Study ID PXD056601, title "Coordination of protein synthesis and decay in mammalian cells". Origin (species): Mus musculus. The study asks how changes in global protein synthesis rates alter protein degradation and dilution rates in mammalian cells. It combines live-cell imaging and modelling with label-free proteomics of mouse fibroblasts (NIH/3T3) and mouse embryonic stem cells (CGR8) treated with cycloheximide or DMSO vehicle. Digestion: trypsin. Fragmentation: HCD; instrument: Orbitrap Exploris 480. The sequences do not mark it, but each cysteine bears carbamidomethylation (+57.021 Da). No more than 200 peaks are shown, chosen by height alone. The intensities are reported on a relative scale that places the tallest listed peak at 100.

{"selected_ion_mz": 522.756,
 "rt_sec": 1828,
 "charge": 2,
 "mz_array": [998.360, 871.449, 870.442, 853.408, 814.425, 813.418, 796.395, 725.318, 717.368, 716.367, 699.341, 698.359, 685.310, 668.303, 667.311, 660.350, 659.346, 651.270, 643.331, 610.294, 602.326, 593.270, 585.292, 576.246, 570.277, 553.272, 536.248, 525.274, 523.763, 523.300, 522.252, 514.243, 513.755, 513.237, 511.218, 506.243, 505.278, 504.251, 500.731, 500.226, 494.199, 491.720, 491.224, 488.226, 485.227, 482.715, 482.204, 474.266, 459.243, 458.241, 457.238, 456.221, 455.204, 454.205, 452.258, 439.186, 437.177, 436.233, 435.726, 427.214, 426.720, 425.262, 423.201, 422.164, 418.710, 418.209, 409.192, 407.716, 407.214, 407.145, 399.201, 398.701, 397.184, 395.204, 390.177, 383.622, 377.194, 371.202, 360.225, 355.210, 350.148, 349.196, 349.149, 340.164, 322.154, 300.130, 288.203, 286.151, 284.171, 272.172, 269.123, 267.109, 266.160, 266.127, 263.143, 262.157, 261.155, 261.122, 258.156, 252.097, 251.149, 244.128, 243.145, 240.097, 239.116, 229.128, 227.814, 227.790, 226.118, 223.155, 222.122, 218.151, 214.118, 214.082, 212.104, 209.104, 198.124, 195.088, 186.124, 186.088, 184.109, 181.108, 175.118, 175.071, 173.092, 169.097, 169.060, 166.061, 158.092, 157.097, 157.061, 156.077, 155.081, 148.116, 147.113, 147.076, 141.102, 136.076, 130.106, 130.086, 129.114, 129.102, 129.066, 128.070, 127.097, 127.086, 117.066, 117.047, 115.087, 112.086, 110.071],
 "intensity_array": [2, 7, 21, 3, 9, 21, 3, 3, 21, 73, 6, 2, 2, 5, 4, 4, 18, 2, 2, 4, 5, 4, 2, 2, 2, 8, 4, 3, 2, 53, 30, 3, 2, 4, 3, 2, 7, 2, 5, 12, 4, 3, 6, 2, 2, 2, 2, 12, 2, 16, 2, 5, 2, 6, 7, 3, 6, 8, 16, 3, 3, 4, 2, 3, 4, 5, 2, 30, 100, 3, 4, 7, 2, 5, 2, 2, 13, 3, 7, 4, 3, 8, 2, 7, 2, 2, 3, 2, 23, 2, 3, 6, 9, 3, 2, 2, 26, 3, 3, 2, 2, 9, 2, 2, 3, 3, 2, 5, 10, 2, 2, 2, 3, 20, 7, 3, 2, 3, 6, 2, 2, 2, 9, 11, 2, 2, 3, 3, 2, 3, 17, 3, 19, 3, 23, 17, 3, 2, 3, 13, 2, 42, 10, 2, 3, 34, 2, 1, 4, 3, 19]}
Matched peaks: 127.086 is internal-GP-CO | 129.102 is y1-H2O | 130.086 is y1-NH3 | 130.106 is y1-H2O 13C | 147.076 is a2 | 147.113 is y1 | 148.116 is y1 13C | 155.081 is internal-GP | 157.061 is b2-H2O | 158.092 is internal-GQ-CO | 175.071 is b2 | 186.088 is internal-GQ | 186.124 is internal-NV-CO | 212.104 is internal-GPG | 214.082 is b3-H2O | 214.118 is internal-NV | 243.145 is y2-H2O | 244.128 is y2-NH3 | 261.155 is y2 | 262.157 is y2 13C | 269.123 is internal-GPGG | 300.130 is internal-GQN | 360.225 is y3 | 398.701 is y8-NH3^2 | 399.201 is internal-GQNV | 407.214 is y8^2 | 407.716 is y8^2 13C | 427.214 is y9-NH3^2 | 435.726 is y9^2 | 454.205 is internal-PGGQN | 455.204 is internal-PGGQN 13C | 456.221 is internal-QNVN | 457.238 is y4-NH3 | 474.266 is y4 | 513.755 is prec-H2O^2 | 553.272 is internal-PGGQNV | 585.292 is y5-NH3 | 602.326 is y5 | 659.346 is y6 | 660.350 is y6 13C | 699.341 is y7-NH3 | 716.367 is y7 | 717.368 is y7 13C | 796.395 is y8-NH3 | 813.418 is y8 | 814.425 is y8 13C | 853.408 is y9-NH3 | 870.442 is y9 | 871.449 is y9 13C
Assignment: SSGPGGQNVNK (99%)
Modifications: none; Chemical formula: C41H69N15O17; Theoretical neutral mass: 1043.4996 Da; Explained intensity: 58%; Backbone bonds with an ion: 9 of 10; Species: Mus musculus; Measured neutral mass: 1043.497 Da